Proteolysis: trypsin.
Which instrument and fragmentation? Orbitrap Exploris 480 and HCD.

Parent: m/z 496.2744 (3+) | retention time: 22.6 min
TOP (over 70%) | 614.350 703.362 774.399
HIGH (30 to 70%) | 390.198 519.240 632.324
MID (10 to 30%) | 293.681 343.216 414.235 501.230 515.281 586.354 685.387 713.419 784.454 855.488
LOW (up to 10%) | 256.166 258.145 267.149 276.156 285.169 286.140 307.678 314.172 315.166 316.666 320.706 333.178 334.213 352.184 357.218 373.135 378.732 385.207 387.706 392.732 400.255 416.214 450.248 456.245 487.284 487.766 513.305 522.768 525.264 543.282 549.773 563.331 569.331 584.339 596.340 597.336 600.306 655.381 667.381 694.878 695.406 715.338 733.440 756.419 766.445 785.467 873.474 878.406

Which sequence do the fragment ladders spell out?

The precursor at m/z 496.2744 with charge 3+ has a neutral mass of 1485.801 Da.

y series, reading in from the C-terminus, initial value water plus a proton (19.018):
y2 276.156: +257.138 = a mass that would fit E + K, or R + T
y3 333.178: +57.022 = G
y4 390.198: +57.020 = G
y5 519.240: +129.042 = E
y6 632.324: +113.084 = L/I
y7 703.362: +71.038 = A
y8 774.399: +71.037 = A
y9 873.474: +99.075 = V
Last y ion to MH+: 613.33 = residues not identified by this step

From the N-terminus, the b series, with one proton (1.007) as its origin:
b(n) 400.255: +399.248 = residues not identified by this step
b(n) 515.281: +115.026 = D
b(n) 614.350: +99.069 = V
b(n) 713.419: +99.069 = V
b(n) 784.454: +71.035 = A
b(n) 855.488: +71.034 = A

Reading, N- to C-terminus: {399.248}DVVAALEGG{257.138} (unresolved stretches are given as masses). Any L could be I.

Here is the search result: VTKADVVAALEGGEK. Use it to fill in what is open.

399.248: VTKA, 399.248 by calculation
257.138: EK, 257.138 by calculation
Total: 1485.804 Da calculated, 1485.801 Da from the precursor.

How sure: confident
Fragment ions:
256.166: int. AAL
258.145: b5 2+
276.156: y2
286.140: int. ADV
307.678: b6 2+
314.172: int. DVV
315.166: y3-H2O
316.666: y6 2+
333.178: y3
352.184: y7 2+
373.135: int. EGGE
385.207: int. ADVV
387.706: y8 2+
390.198: y4
392.732: b8 2+
400.255: b4
414.235: int. KADV
416.214: int. TKAD
487.284: a5
501.230: y5-H2O
515.281: b5
519.240: y5
586.354: a6
596.340: b6-H2O
614.350: b6
632.324: y6
695.406: b7-H2O
703.362: y7
713.419: b7
766.445: b8-H2O
774.399: y8
784.454: b8
855.488: b9
873.474: y9